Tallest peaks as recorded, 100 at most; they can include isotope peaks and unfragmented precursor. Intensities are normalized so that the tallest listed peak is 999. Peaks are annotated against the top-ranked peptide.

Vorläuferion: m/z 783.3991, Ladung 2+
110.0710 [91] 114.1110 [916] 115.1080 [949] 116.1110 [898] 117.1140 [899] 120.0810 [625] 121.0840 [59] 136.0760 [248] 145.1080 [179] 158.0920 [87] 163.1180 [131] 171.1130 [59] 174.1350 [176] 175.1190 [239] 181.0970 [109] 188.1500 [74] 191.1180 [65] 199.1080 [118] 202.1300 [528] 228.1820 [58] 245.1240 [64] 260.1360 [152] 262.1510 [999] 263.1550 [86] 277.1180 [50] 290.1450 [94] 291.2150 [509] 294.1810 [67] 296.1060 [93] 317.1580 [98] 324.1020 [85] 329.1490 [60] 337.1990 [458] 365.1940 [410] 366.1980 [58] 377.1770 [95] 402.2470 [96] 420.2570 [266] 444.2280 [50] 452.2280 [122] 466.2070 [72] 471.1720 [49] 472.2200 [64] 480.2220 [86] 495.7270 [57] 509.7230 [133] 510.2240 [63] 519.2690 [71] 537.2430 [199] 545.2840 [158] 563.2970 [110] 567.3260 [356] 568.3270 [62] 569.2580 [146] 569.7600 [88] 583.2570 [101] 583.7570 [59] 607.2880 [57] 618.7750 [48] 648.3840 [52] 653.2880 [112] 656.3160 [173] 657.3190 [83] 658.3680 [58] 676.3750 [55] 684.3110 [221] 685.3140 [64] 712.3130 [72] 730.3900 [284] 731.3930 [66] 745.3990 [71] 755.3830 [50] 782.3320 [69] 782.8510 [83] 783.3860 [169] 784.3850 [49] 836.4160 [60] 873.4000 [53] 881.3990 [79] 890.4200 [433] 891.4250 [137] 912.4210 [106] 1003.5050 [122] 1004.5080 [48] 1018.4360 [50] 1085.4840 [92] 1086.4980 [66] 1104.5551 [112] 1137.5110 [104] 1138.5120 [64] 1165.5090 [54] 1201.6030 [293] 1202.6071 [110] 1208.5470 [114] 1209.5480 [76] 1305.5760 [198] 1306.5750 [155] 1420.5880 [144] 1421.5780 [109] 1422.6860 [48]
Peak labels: 291.2150: y(1); 420.2570: y(2); 567.3260: y(3); 730.3900: y(4); 890.4200: y(5); 1003.5050: y(6); 1104.5551: y(7); 1201.6030: y(8); 202.1300: b(1); 365.1940: b(2); 563.2970: b(4); 676.3750: b(5); 836.4160: b(6); 402.2470: y(2)-H2O; 873.4000: y(5)-NH3; 545.2840: b(4)-H2O; 658.3680: b(5)-H2O; 174.1350: a(1); 337.1990: a(2); 648.3840: a(5); 171.1130: PT-CO internal; 181.0970: PT-H2O internal; 199.1080: PT internal; 277.1180: FE internal; 296.1060: C[Carbamidomethyl]Y-CO internal; 324.1020: C[Carbamidomethyl]Y internal; 471.1720: C[Carbamidomethyl]YF internal; 472.2200: PTIC[Carbamidomethyl] internal; 120.0810: Imm-F; 136.0760: Imm-Y; 145.1080: intact tag; 114.1110: tag reporter; 115.1080: tag reporter; 116.1110: tag reporter; 117.1140: tag reporter; 121.0840: Imm-F iso1; 366.1980: b(2) iso1; 568.3270: y(3) iso1; 731.3930: y(4) iso1; 891.4250: y(5) iso1; 1004.5080: y(6) iso1; 1202.6071: y(8) iso1
Match: [iTRAQ4plex]-GYPTIC[Carbamidomethyl]YFEK[iTRAQ4plex] (99%)
Precursor mass error: -0.2 ppm | Explained intensity: 62% | Cleavages seen: 9 of 9 | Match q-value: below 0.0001 | Protein: Protein disulfide-isomerase A5 (Pdia5, Q921X9) | Protein positions: 224-233 | Measured neutral mass: 1564.784 Da

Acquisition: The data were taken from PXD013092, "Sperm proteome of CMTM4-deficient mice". Material from Mus musculus was analysed. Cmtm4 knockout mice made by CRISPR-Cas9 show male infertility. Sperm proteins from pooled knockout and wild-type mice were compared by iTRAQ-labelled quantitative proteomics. Recorded for this sample: material: sperm; itraq mix: Cmtm4 knockout and wild type. Protein cleavage by trypsin. Recorded on Q Exactive.